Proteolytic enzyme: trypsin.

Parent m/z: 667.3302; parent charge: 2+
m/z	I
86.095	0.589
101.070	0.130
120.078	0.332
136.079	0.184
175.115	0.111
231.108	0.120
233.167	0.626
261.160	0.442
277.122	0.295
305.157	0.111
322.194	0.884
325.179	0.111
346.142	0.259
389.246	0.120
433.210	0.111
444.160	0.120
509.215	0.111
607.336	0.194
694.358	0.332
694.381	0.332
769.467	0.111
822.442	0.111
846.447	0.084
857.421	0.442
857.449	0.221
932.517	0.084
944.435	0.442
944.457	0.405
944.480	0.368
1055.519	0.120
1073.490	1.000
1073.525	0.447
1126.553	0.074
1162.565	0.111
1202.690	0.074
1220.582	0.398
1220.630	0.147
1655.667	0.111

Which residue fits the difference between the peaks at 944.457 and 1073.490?
The gap comes to 129.033. The residue that fits is glutamate (E), residue mass 129.043.

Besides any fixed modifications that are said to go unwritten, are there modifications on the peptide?
No, none.

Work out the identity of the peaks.
mz,ion
322.194,y(2) +FR
607.336,y(5) +GLD
694.358,y(6) +S
857.421,y(7) +Y
944.457,y(8) +S
1073.490,y(9) +E
1220.582,y(10) +F
261.160,b(2) +IF
305.157,y(2)-NH3
233.167,a(2)
277.122,internal FE
433.210,internal GLDF
86.095,imm(L/I)
120.078,imm(F)
136.079,imm(Y)

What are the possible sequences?
IFESYSGLDFR - high

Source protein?
Methyl-accepting chemotaxis protein TlpA (tlpA, A0AAE7PHF0, Helicobacter pylori), residues 449 to 459 (shared; other genes: 31).

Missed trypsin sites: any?
It has none.

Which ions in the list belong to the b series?
b2.

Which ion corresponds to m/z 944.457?
Peak at m/z 944.457, assigned y(8): the last 8 residues (SYSGLDFR), charge 1+.